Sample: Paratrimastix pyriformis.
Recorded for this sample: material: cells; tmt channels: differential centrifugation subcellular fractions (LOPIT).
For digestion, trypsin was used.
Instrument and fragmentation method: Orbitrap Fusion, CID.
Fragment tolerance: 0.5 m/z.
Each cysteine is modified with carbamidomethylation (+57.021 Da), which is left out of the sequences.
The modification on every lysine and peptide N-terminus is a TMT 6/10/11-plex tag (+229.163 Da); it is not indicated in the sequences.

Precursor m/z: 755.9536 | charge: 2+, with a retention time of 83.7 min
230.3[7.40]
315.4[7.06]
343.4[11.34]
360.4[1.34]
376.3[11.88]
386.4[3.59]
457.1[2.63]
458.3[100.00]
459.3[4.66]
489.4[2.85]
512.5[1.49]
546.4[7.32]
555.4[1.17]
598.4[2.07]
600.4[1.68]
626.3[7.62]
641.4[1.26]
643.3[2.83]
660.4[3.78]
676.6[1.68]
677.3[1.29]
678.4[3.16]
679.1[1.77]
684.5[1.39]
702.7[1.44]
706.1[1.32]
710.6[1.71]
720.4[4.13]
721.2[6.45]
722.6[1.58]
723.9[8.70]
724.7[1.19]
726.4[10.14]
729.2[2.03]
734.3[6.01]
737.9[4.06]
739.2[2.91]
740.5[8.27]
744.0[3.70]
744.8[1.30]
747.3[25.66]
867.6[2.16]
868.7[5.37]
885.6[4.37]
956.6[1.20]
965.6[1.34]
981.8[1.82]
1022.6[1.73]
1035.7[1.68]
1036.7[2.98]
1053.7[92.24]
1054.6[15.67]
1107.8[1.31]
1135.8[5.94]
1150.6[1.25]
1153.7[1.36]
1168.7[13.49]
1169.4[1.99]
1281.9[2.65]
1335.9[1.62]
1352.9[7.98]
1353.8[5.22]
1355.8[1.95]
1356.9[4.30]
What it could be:
1. IDPAQPNGLK 99%
Molecular formula: C62[13C]8H117N15[15N]2O19
Precursor mass error: +0.4 ppm
Share of listed intensity explained: 75%
Bond coverage: 7 of 9
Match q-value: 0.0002
Protein: Pollen coat oleosin-glycine rich protein (PAPYR_2885, A0ABQ8USG3)
Species: Paratrimastix pyriformis
Observed mass: 1509.893 Da
Peaks accounted for: 458.3 is b_2; 1053.7 is y_8; 747.3 is precursor-H2O^2+; 1054.6 is y_8 isotope; 1168.7 is y_9; 376.3 is y_1; 343.4 is b_1; 726.4 is a_5; 740.5 is y_5-NH3; 626.3 is b_4; 546.4 is y_3; 315.4 is a_1; 1135.8 is b_9; 868.7 is y_6-NH3; 459.3 is b_2 isotope; 885.6 is y_6; 660.4 is y_4; 1036.7 is y_8-NH3; 489.4 is y_2; 867.6 is y_6-H2O; 598.4 is a_4; 1022.6 is b_8